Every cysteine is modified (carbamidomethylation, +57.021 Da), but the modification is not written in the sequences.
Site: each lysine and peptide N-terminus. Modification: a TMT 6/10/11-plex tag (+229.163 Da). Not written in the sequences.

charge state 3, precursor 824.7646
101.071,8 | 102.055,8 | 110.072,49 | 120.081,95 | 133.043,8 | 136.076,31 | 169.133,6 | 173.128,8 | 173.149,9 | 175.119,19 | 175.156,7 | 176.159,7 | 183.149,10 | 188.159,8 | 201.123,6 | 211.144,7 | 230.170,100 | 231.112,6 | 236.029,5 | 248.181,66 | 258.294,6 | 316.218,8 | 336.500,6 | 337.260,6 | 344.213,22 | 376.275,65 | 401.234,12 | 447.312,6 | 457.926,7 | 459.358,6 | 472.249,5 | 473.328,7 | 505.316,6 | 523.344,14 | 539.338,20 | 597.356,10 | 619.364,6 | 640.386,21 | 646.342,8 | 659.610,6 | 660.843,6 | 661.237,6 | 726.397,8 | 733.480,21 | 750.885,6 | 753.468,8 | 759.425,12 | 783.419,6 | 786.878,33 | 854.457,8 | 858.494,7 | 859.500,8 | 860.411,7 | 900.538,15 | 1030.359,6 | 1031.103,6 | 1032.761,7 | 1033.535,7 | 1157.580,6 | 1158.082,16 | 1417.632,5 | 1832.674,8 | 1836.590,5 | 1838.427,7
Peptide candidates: {"NGPVEGAFTVFSDFLTYK with a sodium ion in place of a proton (+21.982 Da); the site is not settled": "90%"}
Source protein: Cathepsin B (Ctsb, P10605)
Neutral mass: 2471.272 Da
Interpreted peaks: 376.275 (y(1)), 539.338 (y(2)), 640.386 (y(3)), 753.468 (y(4)), 900.538 (y(5)), 344.213 (b(1)), 401.234 (b(2)), 597.356 (b(4)), 726.397 (b(5)), 783.419 (b(6)), 854.457 (b(7)), 316.218 (a(1)), 102.055 (immonium E), 120.081 (immonium F), 136.076 (immonium Y), 230.170 (cleaved tag)

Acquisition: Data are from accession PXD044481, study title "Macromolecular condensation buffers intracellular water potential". Sample: Mus musculus. The sample: material: primary lung fibroblasts; tmt channels: control, hypoosmotic, hyperosmotic, low temperature, high temperature (duplicates) mixed in one run. The protein sample was treated with trypsin for digestion. The fragmentation method was HCD, and the measurements were made on Q Exactive.